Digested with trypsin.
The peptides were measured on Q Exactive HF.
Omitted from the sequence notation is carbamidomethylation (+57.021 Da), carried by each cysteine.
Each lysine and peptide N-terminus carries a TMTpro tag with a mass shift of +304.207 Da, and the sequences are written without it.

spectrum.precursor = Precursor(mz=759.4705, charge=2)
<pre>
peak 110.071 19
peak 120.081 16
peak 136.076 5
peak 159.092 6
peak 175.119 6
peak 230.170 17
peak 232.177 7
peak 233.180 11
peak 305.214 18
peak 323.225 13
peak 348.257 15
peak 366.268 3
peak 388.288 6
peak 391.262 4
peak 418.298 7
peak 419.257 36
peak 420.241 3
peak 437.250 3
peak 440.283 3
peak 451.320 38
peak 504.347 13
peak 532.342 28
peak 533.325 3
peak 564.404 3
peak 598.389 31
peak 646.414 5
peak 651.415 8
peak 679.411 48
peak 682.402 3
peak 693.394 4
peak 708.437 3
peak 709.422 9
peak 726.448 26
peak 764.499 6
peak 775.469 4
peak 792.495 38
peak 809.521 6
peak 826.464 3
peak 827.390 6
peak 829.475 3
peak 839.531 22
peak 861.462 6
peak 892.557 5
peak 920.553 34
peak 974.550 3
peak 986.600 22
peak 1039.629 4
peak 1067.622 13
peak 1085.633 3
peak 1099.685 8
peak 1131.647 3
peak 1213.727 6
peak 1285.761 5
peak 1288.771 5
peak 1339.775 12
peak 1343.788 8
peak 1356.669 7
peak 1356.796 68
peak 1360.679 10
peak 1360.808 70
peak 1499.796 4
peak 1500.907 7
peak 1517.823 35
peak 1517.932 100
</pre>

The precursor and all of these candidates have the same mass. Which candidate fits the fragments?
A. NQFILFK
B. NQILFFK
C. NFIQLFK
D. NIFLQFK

Pick D, NIFLQFK. Count of matched b and y ions: 6 for A, 6 for B, 8 for C and 12 for D.

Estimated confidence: 99%
Fragment matches: 120.081 is immonium F | 305.214 is intact tag | 391.262 is a1 | 419.257 is b1 | 451.320 is y1 | 504.347 is a2 | 532.342 is b2 | 598.389 is y2 | 651.415 is a3 | 679.411 is b3 | 708.437 is y3-H2O | 709.422 is y3-NH3 | 726.448 is y3 | 764.499 is a4 | 775.469 is b4-NH3 | 792.495 is b4 | 839.531 is y4 | 892.557 is a5 | 920.553 is b5 | 986.600 is y5 | 1039.629 is a6 | 1067.622 is b6 | 1099.685 is y6 | 1517.932 is precursor